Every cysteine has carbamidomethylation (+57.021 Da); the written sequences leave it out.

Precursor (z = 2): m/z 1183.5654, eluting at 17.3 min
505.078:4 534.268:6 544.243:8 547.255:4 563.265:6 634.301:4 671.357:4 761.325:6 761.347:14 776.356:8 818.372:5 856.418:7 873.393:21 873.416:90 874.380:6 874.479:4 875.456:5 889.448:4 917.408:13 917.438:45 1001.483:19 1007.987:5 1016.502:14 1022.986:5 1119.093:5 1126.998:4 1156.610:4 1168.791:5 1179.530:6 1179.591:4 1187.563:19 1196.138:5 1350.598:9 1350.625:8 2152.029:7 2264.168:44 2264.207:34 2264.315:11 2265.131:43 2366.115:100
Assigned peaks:
mz,ion
776.356,y7
873.416,y8
1001.483,y9
1187.563,y10
1350.625,y11
2152.029,y19
761.347,b7
818.372,b8
917.438,b9
1016.502,b10
1179.591,b11
544.243,b5-18
889.448,a9
2366.115,precursor
Hits:
* DVM[Oxidation]SLAQGVVYWQPPEAAM[Oxidation]NK (prob. 0.90)
Mods: oxidation on M3 and oxidation on M19
Calculated mass: 2365.1083 Da
Cleavages seen: 9 of 20
Source protein: Os01g0178000 protein (P0509B06.2-1, A2ZPW5)
Protein's organism: Oryza sativa

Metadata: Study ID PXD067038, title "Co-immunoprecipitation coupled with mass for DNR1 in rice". Taxon: Oryza sativa. Sample conditions: strain: Zhonghua 11; genotype: pAct::DNR1-Flag transgenic; treatment: anti-Flag co-immunoprecipitation of DNR1-Flag; extract: anti-Flag immunoprecipitate, gel band. The digestion used trypsin. Tandem mass spectra were obtained on autoflex by means of CID fragmentation.